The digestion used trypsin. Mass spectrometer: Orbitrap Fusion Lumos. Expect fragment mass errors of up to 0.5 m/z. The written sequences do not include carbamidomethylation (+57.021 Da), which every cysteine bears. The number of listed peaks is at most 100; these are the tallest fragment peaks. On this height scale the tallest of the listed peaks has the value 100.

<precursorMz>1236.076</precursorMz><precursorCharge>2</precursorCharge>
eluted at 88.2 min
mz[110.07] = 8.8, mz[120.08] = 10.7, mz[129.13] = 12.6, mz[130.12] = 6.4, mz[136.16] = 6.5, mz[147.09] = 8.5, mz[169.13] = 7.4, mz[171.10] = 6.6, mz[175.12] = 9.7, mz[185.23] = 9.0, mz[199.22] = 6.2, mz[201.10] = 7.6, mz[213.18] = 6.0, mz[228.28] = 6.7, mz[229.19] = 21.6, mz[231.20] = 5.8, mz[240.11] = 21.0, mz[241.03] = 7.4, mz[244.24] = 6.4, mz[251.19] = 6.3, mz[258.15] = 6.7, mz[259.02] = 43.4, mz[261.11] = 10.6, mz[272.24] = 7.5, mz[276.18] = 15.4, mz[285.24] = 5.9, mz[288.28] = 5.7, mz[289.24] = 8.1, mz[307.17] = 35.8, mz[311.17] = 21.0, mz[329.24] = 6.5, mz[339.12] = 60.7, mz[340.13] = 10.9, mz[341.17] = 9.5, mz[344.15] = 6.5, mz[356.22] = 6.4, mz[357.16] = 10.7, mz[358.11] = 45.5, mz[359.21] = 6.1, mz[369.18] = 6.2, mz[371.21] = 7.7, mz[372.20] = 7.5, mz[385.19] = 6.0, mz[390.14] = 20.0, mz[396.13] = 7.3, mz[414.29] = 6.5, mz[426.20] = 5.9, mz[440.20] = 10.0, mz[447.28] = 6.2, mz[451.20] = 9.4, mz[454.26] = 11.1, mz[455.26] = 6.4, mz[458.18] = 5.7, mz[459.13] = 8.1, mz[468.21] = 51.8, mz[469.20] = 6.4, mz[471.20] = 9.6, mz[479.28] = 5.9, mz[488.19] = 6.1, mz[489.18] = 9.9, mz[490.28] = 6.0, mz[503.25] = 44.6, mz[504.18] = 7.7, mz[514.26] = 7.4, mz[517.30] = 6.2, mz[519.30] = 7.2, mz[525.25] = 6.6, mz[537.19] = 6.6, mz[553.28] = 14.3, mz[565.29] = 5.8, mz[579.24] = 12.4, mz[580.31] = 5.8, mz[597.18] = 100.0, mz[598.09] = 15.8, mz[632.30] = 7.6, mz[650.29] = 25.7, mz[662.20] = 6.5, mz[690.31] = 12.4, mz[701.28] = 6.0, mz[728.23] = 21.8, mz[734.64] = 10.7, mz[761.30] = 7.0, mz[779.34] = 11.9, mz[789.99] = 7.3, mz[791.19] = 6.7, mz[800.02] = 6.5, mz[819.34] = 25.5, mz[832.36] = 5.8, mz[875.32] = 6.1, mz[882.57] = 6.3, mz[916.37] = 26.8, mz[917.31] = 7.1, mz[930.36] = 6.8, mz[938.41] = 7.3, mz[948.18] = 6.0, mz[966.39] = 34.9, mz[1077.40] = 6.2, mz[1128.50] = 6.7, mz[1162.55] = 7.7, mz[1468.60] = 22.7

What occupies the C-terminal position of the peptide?
Lysine [K].

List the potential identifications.
- (-17.03)-QQVEEMFQPGGELVHEFPVCK, high, 99%

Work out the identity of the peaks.
147.09	y1
307.17	y2
503.25	y4
650.29	y5
779.34	y6
916.37	y7
1128.50	y9
1468.60	y13
240.11	b2
339.12	b3
468.21	b4
597.18	b5
728.23	b6
875.32	b7
129.13	y1-H2O
632.30	y5-H2O
761.30	y6-H2O
451.20	b4-NH3
579.24	b5-H2O
311.17	a3
440.20	a4
110.07	imm(H)
120.08	imm(F)
469.20	b4 13C
504.18	y4 13C
598.09	b5 13C
917.31	y7 13C

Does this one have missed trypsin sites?
Zero missed sites.

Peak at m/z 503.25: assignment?
m/z 503.25 is assigned as y4, that is, the last 4 residues (PVCK), charge 1+.

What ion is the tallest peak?
At m/z 597.18: b5, corresponding to the first 5 residues (QQVEE), charge 1+.

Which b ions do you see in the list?
b2, b3, b4, b5, b6 and b7.